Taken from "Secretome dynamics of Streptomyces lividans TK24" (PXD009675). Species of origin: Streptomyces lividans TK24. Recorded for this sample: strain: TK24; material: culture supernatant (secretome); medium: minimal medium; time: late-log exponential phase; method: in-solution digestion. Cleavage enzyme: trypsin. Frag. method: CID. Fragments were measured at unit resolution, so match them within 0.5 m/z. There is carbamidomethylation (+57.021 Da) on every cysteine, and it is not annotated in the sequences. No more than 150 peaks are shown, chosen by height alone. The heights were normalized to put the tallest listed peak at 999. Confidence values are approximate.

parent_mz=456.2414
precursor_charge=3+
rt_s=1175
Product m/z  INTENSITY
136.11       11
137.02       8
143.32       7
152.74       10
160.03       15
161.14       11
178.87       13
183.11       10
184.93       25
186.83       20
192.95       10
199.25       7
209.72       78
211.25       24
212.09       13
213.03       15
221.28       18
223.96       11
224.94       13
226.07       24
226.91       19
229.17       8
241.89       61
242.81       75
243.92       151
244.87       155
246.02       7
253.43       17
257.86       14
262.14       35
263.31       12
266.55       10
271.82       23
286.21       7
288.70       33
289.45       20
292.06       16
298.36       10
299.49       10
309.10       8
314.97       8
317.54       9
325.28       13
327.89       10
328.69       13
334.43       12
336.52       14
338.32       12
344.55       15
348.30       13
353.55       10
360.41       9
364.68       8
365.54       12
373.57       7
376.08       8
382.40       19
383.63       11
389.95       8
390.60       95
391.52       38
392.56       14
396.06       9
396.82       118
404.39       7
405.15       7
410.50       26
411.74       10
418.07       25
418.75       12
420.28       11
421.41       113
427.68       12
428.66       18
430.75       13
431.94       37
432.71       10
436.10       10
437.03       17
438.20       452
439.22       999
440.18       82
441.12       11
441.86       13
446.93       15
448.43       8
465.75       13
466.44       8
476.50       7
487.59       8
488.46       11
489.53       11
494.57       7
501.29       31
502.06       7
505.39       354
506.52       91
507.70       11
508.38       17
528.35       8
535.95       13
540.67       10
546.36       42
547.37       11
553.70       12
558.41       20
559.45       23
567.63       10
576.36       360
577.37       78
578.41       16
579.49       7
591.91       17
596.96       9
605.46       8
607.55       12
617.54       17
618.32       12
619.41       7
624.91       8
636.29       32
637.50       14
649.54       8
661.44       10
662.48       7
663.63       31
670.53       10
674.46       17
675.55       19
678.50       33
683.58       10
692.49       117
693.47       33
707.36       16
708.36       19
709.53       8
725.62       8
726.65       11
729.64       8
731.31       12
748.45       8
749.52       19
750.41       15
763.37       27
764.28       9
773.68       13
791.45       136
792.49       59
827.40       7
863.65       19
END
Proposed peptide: ALLHAGEVADQSR (0.99)
Modified residues: none
Formula: C57H95N19O20
Precursor mass error: +1.7 ppm
Explained intensity: 24%
Bonds covered: 5 of 12
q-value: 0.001
Residues the ladder does not order: A1-E7, S12-R13
Marked peaks: 262.14 y2, 288.70 y5++, 390.60 y3, 505.39 y4, 576.36 y5, 577.37 y5 isotope, 692.49 b7, 693.47 b7 isotope, 791.45 b8, 792.49 b8 isotope